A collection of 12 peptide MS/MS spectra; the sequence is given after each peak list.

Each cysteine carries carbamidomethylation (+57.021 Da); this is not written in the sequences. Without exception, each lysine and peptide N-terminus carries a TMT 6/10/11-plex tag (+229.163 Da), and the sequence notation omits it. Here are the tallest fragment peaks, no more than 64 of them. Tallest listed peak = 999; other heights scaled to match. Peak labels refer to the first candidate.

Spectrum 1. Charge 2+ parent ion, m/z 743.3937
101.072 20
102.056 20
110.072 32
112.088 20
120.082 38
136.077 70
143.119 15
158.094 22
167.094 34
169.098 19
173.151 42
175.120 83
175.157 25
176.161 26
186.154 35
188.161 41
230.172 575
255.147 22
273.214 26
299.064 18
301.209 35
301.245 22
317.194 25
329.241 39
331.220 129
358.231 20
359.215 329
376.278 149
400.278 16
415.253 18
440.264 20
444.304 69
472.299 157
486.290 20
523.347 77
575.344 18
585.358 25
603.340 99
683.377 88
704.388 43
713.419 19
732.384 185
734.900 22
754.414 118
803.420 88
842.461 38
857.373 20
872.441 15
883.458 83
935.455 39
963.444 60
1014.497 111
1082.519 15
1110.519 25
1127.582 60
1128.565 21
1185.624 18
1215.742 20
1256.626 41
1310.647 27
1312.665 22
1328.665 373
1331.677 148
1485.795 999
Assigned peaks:
  102.056 imm(E)
  120.082 imm(F)
  230.172 tag ion
  331.220 a(1)
  359.215 b(1)
  376.278 y(1)
  444.304 a(2)
  472.299 b(2)
  523.347 y(2)
  575.344 a(3)
  603.340 b(3)
  683.377 y(3)
  704.388 a(4)
  732.384 b(4)
  754.414 y(4)
  803.420 b(5)
  883.458 y(5)
  935.455 a(6)
  963.444 b(6)
  1014.497 y(6)
  1082.519 a(7)
  1110.519 b(7)
  1127.582 y(7)
  1485.795 prec
Plausible peptides:
- EIMEACFK [very strong, 99%]
Precursor mass error: -3.0 ppm | Intensity explained: 69% | Backbone bonds with an ion: 7 of 7 | Protein's organism: Cupriavidus necator

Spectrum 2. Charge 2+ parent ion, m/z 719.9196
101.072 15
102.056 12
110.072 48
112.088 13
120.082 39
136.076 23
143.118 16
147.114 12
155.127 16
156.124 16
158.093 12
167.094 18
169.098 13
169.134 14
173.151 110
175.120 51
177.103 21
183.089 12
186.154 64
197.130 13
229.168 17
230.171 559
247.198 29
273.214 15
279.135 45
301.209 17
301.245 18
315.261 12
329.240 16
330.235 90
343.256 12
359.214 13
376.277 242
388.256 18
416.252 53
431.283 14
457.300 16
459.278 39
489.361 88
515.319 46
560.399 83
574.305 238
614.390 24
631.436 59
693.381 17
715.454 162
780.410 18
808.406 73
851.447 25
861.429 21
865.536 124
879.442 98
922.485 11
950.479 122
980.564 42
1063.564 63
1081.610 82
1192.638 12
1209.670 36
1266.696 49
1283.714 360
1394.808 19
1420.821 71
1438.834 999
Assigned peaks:
  101.072 imm(Q)
  120.082 imm(F)
  230.171 tag ion
  330.235 a(1)
  376.277 y(1)
  431.283 a(2)
  459.278 b(2)
  489.361 y(2)
  560.399 y(3)
  574.305 b(3)
  631.436 y(4)
  780.410 a(5)
  808.406 b(5)
  851.447 a(6)
  861.429 b(6)-H2O
  865.536 y(6)
  879.442 b(6)
  922.485 a(7)
  950.479 b(7)
  980.564 y(7)
  1063.564 b(8)
  1081.610 y(8)
  1438.834 prec
Plausible peptides:
- QTDFSAALK [very strong, 99%]
Precursor mass error: +0.9 ppm | Intensity explained: 67% | Backbone bonds with an ion: 7 of 8 | Protein's organism: Cupriavidus necator

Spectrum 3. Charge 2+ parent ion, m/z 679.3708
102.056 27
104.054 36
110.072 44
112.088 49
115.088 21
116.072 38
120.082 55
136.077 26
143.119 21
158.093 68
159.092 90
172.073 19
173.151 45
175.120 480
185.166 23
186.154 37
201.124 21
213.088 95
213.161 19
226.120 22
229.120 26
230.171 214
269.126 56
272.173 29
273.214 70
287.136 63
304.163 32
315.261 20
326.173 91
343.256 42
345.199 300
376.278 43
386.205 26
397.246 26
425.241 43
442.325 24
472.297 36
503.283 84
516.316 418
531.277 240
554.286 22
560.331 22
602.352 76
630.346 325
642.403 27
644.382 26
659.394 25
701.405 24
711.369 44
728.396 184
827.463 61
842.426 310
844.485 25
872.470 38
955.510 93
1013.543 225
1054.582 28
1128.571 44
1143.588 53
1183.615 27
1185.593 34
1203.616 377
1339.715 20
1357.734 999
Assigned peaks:
  102.056 imm(E)
  112.088 imm(R-NH3)
  158.093 y(1)-NH3
  159.092 imm(W)
  175.120 y(1)
  185.166 internal-LV-CO
  201.124 internal-DL-CO
  213.088 internal-PD
  213.161 internal-LV
  229.120 internal-DL
  230.171 tag ion
  287.136 y(2)-NH3
  304.163 y(2)
  326.173 internal-PDL
  345.199 b(1)
  386.205 y(3)-NH3
  425.241 internal-VPDL
  503.283 a(2)
  516.316 y(4)
  531.277 b(2)
  554.286 internal-PDLVE
  602.352 a(3)
  630.346 b(3)
  711.369 y(6)-NH3
  728.396 y(6)
  827.463 y(7)
  842.426 b(5)
  955.510 b(6)
  1013.543 y(8)
  1054.582 b(7)
  1183.615 b(8)
  1357.734 prec
Plausible peptides:
- DWVPDLVER [very strong, 99%]
Precursor mass error: +2.2 ppm | Intensity explained: 77% | Backbone bonds with an ion: 7 of 8 | Protein's organism: Cupriavidus necator

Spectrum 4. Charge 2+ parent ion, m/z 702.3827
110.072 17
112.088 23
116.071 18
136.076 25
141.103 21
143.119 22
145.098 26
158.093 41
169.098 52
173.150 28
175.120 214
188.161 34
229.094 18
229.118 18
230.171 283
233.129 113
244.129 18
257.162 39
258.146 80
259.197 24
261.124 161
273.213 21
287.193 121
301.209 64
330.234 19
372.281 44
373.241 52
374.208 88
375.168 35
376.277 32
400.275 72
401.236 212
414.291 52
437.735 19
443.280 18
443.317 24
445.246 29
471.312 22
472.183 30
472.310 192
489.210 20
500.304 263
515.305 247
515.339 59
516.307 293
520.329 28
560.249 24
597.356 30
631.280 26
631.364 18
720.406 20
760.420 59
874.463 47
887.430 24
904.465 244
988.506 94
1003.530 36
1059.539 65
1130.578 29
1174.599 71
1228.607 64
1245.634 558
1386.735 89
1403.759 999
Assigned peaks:
  112.088 imm(R-NH3)
  136.076 imm(Y)
  158.093 y(1)-NH3
  175.120 y(1)
  230.171 tag ion
  257.162 y(2)-NH3
  259.197 a(1)
  287.193 b(1)
  373.241 a(2)
  375.168 internal-PYN
  401.236 b(2)
  472.310 a(3)
  489.210 internal-PYNN
  500.304 b(3)
  560.249 internal-PYNNA
  597.356 b(4)
  631.280 internal-PYNNAA
  760.420 b(5)
  874.463 b(6)
  887.430 y(8)-NH3
  904.465 y(8)
  988.506 b(7)
  1003.530 y(9)
  1059.539 b(8)
  1130.578 b(9)
  1403.759 prec
Plausible peptides:
- GNVPYNNAAVR [very strong, 99%]
Precursor mass error: -0.8 ppm | Intensity explained: 55% | Backbone bonds with an ion: 10 of 10 | Protein's organism: Cupriavidus necator

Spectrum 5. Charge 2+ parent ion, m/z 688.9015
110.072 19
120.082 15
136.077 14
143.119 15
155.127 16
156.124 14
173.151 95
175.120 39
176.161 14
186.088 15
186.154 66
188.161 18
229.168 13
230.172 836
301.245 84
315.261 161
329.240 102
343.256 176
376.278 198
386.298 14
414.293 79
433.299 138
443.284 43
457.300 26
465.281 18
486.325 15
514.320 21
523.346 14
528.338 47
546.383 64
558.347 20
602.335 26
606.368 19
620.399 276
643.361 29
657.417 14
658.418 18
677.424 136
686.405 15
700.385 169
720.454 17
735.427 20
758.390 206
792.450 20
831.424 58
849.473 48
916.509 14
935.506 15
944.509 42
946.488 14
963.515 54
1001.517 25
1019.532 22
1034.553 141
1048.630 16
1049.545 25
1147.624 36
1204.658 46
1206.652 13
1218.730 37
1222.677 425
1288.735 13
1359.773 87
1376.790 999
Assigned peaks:
  230.172 tag ion
  315.261 a(1)
  343.256 b(1)
  376.278 y(1)
  386.298 a(2)
  414.293 b(2)
  433.299 y(2)
  528.338 b(3)
  546.383 y(3)
  677.424 y(4)
  700.385 b(5)
  792.450 y(5)
  831.424 b(6)
  849.473 y(6)
  916.509 a(7)
  944.509 b(7)
  946.488 y(7)-NH3
  963.515 y(7)
  1034.553 y(8)
Plausible peptides:
- IANGDMLGK [very strong, 99%]
Precursor mass error: -1.1 ppm | Intensity explained: 44% | Backbone bonds with an ion: 8 of 8 | Protein's organism: Cupriavidus necator

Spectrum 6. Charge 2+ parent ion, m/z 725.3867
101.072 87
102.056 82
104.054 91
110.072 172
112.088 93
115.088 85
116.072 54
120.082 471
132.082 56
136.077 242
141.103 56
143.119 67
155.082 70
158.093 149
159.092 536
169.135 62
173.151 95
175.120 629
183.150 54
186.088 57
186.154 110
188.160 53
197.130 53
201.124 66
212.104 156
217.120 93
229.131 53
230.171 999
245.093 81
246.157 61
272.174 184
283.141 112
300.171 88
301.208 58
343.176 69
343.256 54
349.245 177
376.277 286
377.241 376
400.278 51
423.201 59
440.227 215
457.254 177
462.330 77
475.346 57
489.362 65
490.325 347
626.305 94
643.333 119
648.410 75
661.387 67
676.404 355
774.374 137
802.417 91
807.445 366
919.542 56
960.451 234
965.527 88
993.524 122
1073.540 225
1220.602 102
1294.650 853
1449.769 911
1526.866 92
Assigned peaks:
  104.054 imm(M)
  112.088 imm(R-NH3)
  120.082 imm(F)
  158.093 y(1)-NH3
  159.092 imm(W)
  175.120 y(1)
  186.088 internal-NA
  212.104 internal-PN
  229.131 y(4)++
  230.171 tag ion
  246.157 y(2)
  283.141 internal-PNA
  300.171 internal-LW
  343.176 y(3)-NH3
  349.245 a(1)
  377.241 b(1)
  440.227 y(4)-NH3
  457.254 y(4)
  462.330 a(2)
  490.325 b(2)
  626.305 y(5)-NH3
  643.333 y(5)
  648.410 a(3)
  676.404 b(3)
  774.374 y(6)
  807.445 b(4)
  960.451 y(7)
  965.527 a(5)
  993.524 b(5)
  1073.540 y(8)
  1449.769 prec
Plausible peptides:
- FLWMWPNAR [very strong, 99%]
Precursor mass error: -0.1 ppm | Intensity explained: 67% | Backbone bonds with an ion: 7 of 8

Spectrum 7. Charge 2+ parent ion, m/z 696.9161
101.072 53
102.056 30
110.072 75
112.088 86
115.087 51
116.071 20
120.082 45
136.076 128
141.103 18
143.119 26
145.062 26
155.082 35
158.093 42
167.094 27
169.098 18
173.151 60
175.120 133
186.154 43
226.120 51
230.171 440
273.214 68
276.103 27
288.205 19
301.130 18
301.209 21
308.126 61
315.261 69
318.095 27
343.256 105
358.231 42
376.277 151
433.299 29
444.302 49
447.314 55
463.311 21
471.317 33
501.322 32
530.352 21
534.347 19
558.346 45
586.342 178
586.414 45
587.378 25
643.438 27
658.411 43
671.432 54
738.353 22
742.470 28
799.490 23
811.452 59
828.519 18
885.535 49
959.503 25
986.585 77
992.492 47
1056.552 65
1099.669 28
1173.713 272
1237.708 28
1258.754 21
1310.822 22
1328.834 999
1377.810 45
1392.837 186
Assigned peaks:
  230.171 tag ion
  315.261 a(1)
  343.256 b(1)
  376.277 y(1)
  444.302 b(2)
  447.314 y(2)
  501.322 b(3)
  530.352 a(4)
  558.346 b(4)
  643.438 a(5)
  658.411 y(5)-CH4SO
  671.432 b(5)
  742.470 b(6)
  799.490 b(7)
  828.519 y(7)-CH4SO
  885.535 y(8)-CH4SO
  986.585 y(9)-CH4SO
  1392.837 prec
Plausible peptides:
- LTGGLAGM[Oxidation]AK [strong, 90%]
Precursor mass error: -2.6 ppm | Intensity explained: 31% | Backbone bonds with an ion: 9 of 9 | Protein's organism: Cupriavidus necator

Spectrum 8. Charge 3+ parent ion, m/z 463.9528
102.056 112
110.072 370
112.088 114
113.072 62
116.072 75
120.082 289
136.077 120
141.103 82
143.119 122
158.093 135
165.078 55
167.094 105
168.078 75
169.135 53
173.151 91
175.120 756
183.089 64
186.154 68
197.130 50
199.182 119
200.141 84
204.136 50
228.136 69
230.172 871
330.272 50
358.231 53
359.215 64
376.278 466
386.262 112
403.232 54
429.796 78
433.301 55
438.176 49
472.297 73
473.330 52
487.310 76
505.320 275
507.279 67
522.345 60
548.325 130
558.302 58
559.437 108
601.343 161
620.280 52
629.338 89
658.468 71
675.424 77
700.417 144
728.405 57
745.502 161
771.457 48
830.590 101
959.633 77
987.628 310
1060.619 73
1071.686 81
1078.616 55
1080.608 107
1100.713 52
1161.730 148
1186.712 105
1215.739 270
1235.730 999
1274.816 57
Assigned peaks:
  102.056 imm(E)
  112.088 imm(R-NH3)
  158.093 y(1)-NH3
  175.120 y(1)
  230.172 tag ion
  403.232 y(3)
  429.796 b(4)++
  559.437 a(1)
  658.468 b(2)
  745.502 b(3)
  959.633 a(5)
  987.628 b(5)
  1100.713 b(6)
  1215.739 b(7)
Plausible peptides:
- KASIELDR [very strong, 99%]
Precursor mass error: -2.0 ppm | Intensity explained: 35% | Backbone bonds with an ion: 6 of 7 | Protein's organism: Cupriavidus necator

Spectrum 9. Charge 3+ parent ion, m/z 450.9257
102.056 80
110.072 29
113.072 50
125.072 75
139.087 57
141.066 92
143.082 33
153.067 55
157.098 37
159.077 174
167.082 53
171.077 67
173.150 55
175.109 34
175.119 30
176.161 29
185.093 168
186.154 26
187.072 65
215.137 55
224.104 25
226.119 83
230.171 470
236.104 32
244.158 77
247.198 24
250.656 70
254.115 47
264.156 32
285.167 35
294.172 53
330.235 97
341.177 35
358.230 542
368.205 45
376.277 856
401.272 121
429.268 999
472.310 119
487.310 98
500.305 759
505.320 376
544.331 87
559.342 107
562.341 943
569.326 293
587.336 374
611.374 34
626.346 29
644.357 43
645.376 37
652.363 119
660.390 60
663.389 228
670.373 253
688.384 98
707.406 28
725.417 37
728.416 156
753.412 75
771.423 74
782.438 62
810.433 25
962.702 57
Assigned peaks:
  102.056 imm(E)
  141.066 internal-AS-H2O
  143.082 internal-AA
  159.077 internal-AS
  187.072 internal-GE
  230.171 tag ion
  244.158 y(2)-H2O++
  330.235 a(1)
  358.230 b(1)
  376.277 y(1)
  401.272 a(2)
  429.268 b(2)
  472.310 a(3)
  487.310 y(2)-H2O
  500.305 b(3)
  505.320 y(2)
  544.331 y(3)-H2O
  559.342 a(4)
  562.341 y(3)
  569.326 b(4)-H2O
  587.336 b(4)
  645.376 y(4)-H2O
  660.390 a(5)
  663.389 y(4)
  670.373 b(5)-H2O
  688.384 b(5)
  771.423 b(6)-H2O
Plausible peptides:
- QAASTTGEK [very strong, 99%]
Precursor mass error: -0.3 ppm | Intensity explained: 79% | Backbone bonds with an ion: 8 of 8

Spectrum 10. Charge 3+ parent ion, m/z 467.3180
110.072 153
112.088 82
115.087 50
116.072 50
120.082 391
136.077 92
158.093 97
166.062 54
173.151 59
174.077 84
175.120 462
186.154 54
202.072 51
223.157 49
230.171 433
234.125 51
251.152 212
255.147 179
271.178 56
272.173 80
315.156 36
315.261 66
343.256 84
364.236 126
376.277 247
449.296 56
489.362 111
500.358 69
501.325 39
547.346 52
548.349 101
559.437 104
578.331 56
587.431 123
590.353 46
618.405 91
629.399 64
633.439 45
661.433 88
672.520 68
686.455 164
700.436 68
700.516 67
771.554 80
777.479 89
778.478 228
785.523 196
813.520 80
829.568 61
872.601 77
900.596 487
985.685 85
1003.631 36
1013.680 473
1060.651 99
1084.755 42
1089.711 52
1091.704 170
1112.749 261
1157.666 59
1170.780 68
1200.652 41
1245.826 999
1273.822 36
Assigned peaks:
  112.088 imm(R-NH3)
  158.093 y(1)-NH3
  175.120 y(1)
  230.171 tag ion
  271.178 y(2)-NH3
  500.358 y(4)
  559.437 a(1)
  587.431 b(1)
  629.399 y(5)
  672.520 a(2)
  700.436 y(6)
  700.516 b(2)
  771.554 b(3)
  813.520 y(7)
  872.601 a(4)
  900.596 b(4)
  985.685 a(5)
  1013.680 b(5)
  1084.755 a(6)
  1112.749 b(6)
Plausible peptides:
- KLAELVIR [very strong, 99%]
Precursor mass error: -0.5 ppm | Intensity explained: 39% | Backbone bonds with an ion: 7 of 7 | Protein's organism: Cupriavidus necator

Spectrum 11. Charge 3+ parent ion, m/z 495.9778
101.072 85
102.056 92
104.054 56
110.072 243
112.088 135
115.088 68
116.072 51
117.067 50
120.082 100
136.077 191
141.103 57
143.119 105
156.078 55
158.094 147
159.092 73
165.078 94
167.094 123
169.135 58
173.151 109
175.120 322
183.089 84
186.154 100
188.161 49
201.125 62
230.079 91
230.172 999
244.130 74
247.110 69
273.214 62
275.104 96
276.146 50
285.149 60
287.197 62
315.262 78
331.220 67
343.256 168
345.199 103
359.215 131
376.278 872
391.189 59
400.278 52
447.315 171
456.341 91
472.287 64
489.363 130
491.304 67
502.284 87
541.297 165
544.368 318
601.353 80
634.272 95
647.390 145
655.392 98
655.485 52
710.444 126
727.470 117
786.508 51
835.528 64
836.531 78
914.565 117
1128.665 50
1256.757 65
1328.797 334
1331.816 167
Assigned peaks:
  101.072 imm(Q)
  112.088 imm(R-NH3)
  230.172 tag ion
  315.262 a(1)
  343.256 b(1)
  376.278 y(1)
  447.315 y(2)
  456.341 b(2)
  544.368 y(3)
  710.444 b(4)-NH3
  727.470 b(4)
Plausible peptides:
- ILRDSQPAK [very strong, 99%]
Precursor mass error: +2.4 ppm | Intensity explained: 38% | Backbone bonds with an ion: 6 of 8 | Protein's organism: Cupriavidus necator

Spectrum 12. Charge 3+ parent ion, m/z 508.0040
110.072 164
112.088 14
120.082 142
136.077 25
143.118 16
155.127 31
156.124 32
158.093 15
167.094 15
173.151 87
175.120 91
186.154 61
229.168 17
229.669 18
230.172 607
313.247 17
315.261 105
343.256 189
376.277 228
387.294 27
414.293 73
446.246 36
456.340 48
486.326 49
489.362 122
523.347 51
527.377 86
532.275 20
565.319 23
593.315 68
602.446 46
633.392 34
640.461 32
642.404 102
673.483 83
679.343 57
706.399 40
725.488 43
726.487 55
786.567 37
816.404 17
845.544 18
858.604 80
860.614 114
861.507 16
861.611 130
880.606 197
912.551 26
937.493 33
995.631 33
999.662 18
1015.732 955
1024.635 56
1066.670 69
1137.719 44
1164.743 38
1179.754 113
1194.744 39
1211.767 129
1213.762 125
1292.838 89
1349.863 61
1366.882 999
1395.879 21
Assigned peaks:
  120.082 imm(F)
  230.172 tag ion
  315.261 a(1)
  343.256 b(1)
  376.277 y(1)
  456.340 b(2)
  523.347 y(2)
  527.377 b(3)
  642.404 b(4)
  880.606 y(3)
  995.631 y(4)
  999.662 b(5)
  1066.670 y(5)
  1179.754 y(6)
Plausible peptides:
- LLADKFK [very strong, 99%]
Precursor mass error: +0.2 ppm | Intensity explained: 31% | Backbone bonds with an ion: 6 of 6 | Protein's organism: Cupriavidus necator

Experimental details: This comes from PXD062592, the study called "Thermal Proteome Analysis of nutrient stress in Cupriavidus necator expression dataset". This one is from Cupriavidus necator H16. Digested with trypsin. Which instrument? Q Exactive. Fragments with a clear isotope pattern were recalculated as singly charged ions.